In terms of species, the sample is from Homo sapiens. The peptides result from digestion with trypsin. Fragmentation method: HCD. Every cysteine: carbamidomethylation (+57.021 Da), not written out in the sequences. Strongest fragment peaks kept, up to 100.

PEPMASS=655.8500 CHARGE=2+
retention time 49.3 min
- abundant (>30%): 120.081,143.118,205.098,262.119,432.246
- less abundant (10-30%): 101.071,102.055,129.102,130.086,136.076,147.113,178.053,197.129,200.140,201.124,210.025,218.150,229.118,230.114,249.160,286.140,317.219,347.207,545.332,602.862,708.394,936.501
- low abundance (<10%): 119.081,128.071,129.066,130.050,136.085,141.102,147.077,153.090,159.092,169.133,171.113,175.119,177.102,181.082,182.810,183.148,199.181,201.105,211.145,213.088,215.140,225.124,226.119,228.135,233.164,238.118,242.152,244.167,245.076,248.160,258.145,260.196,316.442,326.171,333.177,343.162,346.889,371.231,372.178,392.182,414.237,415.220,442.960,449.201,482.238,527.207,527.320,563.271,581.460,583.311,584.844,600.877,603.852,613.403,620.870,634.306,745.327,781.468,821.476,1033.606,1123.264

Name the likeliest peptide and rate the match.
1. FGGIDLYIN[Deamidated]GIK: 90%

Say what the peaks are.
F immonium = 120.081; y1-H2O = 129.102; y1-NH3 = 130.086; Y immonium = 136.076; internal GI-CO = 143.118; y1 = 147.113; internal GI = 171.113; a2 = 177.102; internal ID-CO = 201.124; b2 = 205.098; internal GGI = 228.135; internal ID = 229.118; y2 = 260.196; b3 = 262.119; internal GID = 286.140; y3 = 317.219; internal GGID = 343.162; internal DLY = 392.182; y4-H2O = 414.237; y4-NH3 = 415.220; y4 = 432.246; internal YIN[Deamidated]G = 449.201; y5 = 545.332; y6 = 708.394; y7 = 821.476; y8 = 936.501

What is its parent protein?
EF-hand calcium-binding domain-containing protein 6 (EFCAB6, Q5THR3), residues 135 to 146.

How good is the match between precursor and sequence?
m/z (calc) = 655.8532; error = -4.8 ppm.